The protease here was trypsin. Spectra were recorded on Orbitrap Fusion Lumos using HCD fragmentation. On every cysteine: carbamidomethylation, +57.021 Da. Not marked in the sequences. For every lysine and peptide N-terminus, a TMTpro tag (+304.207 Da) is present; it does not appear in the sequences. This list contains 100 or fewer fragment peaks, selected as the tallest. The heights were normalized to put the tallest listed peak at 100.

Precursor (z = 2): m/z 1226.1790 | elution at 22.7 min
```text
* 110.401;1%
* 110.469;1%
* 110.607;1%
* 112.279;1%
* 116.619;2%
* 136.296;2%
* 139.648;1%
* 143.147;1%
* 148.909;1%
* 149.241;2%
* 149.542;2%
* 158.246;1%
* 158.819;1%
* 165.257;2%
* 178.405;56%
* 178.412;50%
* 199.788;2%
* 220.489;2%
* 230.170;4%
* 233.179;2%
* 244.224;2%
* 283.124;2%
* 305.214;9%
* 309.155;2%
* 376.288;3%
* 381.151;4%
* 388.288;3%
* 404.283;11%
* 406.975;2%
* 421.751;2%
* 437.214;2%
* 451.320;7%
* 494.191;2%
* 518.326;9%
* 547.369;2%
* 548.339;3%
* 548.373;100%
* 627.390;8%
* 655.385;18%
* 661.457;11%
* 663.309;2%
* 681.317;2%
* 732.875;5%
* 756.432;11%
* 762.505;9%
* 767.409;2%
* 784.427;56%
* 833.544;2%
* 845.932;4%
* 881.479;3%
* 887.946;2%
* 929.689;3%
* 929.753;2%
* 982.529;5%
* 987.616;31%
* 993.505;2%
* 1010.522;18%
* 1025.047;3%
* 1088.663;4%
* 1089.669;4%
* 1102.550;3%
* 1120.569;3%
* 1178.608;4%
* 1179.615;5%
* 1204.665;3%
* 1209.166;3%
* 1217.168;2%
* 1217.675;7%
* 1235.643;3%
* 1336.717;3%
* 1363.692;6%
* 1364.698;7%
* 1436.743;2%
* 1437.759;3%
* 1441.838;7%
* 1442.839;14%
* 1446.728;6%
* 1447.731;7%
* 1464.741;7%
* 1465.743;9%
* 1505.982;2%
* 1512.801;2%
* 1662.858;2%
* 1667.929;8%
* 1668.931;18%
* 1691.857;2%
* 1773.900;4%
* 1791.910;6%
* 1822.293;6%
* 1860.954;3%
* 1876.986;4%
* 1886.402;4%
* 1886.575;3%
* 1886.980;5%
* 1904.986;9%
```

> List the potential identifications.
VNHEPEPAGGATPGATLPK
Match probability: 0.99

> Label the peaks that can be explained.
y1 = 451.320, y2 = 548.373, y3 = 661.457, y4 = 762.505, y5 = 833.544, y7 = 987.616, y8 = 1088.663, y13 = 1441.838, y15 = 1667.929, b1 = 404.283, b2 = 518.326, b3 = 655.385, b4 = 784.427, b5 = 881.479, b6 = 1010.522, b8 = 1178.608, b9 = 1235.643, b11 = 1363.692, b12 = 1464.741, b12^2 = 732.875, b6-NH3 = 993.505, b12-H2O = 1446.728, a1 = 376.288, a3 = 627.390, a4 = 756.432, a6 = 982.529, a12 = 1436.743, p-H2O^2 = 1217.168, p-NH3^2 = 1217.675, internal NHE = 381.151, tag ion = 305.214, y8+i = 1089.669, b8+i = 1179.615, b11+i = 1364.698, b12-H2O+i = 1447.731, b12+i = 1465.743

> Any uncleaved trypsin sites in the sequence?
Missed sites: 0.

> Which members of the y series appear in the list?
y1, y2, y3, y4, y5, y7, y8, y13 and y15.

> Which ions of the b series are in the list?
b1, b2, b3, b4, b5, b6, b8, b9, b11 and b12.

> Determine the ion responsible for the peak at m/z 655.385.
The ion b3 accounts for m/z 655.385: the first 3 residues (VNH), charge 1+.